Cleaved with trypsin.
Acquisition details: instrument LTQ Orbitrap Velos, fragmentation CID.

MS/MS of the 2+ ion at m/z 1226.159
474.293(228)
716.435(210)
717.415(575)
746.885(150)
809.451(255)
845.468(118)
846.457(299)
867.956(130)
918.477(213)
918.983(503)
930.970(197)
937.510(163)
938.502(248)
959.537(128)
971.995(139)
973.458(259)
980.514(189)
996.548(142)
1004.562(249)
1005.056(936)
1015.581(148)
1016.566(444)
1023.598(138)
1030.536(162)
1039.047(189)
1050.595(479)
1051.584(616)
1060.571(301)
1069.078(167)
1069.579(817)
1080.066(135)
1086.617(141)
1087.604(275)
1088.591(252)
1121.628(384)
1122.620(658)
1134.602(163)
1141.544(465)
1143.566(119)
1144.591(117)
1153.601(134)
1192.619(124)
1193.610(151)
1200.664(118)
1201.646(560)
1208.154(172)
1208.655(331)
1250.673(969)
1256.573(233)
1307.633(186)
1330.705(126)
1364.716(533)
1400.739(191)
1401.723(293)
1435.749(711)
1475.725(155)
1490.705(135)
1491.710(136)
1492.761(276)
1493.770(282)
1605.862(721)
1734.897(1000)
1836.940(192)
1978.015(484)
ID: ALEEPLRQIAQ[+0.9840]NAGLEGSVVVQ[+0.9840]K
ID confidence: 95%
Mods: deamidation on Q11 and deamidation on Q22 | Chemical formula: C106H179N29O37 | Theoretical neutral mass: 2450.3017 Da | Share of listed intensity explained: 65% | Backbone bonds with an ion: 15 of 22 | Observed mass: 2450.303 Da
Peak labels:
ion	m/z
b16	1734.897
b11	1250.673
y19++	1005.056
y20++	1069.579
b15	1605.862
b13	1435.749
y7	717.415
y12	1201.646
b12	1364.716
b19	1978.015
b9	1050.595
y10	1016.566
b10	1121.628
y20-H2O++	1060.571
y8	846.457
y14	1401.723
b14 isotope	1493.770
b14	1492.761
y11	1087.604
b7	809.451
b21++	1088.591
y4	474.293
b18-H2O++	930.970
b19-H2O++	980.514
b20++	1039.047
b8	937.510
b20-NH3++	1030.536
b14++	746.885
y19-NH3++	996.548
b21-NH3++	1080.066
b16++	867.956
y9	959.537
y13	1330.705
b22-NH3++	1144.591